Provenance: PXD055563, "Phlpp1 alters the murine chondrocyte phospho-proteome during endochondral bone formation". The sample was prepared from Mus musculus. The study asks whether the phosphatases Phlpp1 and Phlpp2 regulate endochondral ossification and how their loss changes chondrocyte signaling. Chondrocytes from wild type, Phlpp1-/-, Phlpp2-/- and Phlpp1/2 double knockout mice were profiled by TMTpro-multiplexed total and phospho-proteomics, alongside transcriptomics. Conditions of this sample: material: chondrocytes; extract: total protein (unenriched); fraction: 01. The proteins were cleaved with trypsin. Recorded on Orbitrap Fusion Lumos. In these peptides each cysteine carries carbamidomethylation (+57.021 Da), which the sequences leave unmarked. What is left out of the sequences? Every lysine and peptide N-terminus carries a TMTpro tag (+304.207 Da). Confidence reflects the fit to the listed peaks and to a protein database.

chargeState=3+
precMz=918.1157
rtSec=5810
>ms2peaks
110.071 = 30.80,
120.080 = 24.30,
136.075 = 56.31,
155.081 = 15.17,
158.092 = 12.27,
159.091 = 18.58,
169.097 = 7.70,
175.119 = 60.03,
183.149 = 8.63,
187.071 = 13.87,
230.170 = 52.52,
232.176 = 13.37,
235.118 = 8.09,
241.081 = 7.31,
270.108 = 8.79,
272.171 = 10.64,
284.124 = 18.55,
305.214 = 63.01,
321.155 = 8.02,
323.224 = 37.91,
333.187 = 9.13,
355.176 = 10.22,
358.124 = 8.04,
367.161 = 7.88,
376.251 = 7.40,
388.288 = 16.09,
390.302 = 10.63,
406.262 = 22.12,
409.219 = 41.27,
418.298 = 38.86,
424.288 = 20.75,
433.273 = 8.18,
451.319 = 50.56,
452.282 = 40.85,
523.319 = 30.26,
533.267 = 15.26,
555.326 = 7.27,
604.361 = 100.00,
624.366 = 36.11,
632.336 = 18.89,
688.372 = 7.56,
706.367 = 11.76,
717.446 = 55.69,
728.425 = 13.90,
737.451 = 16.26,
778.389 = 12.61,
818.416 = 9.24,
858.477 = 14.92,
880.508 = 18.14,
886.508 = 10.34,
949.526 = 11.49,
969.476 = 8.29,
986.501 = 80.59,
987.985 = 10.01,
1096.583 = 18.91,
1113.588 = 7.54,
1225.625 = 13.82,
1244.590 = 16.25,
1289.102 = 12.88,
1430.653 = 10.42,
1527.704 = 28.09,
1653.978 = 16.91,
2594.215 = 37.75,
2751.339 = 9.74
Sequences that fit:
* IADLYSEEPGEEEPAWVQTER (very strong)
Modifications: only the fixed ones
Share of listed intensity explained: 51%
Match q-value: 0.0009
Specificity: one end was not made by the enzyme
Fragment matches: b_3 at 604.361, y_8 at 986.501, intact tag at 305.214, y_1 at 175.119, Y immonium at 136.075, b_4 at 717.446, b_1 at 418.298, y_13 at 1527.704, b_7 at 1096.583, y_5 at 632.336, W immonium at 159.091, int. EPG at 284.124, b_5 at 880.508, y_10 at 1244.590, y_4 at 533.267, int. PG at 155.081, int. AD at 187.071, b_8 at 1225.625, y_1-NH3 at 158.092, b_6-H2O at 949.526, a_1 at 390.302, y_12 at 1430.653, int. PAW at 355.176, y_6 at 818.416, y_8-NH3 at 969.476, int. PA at 169.097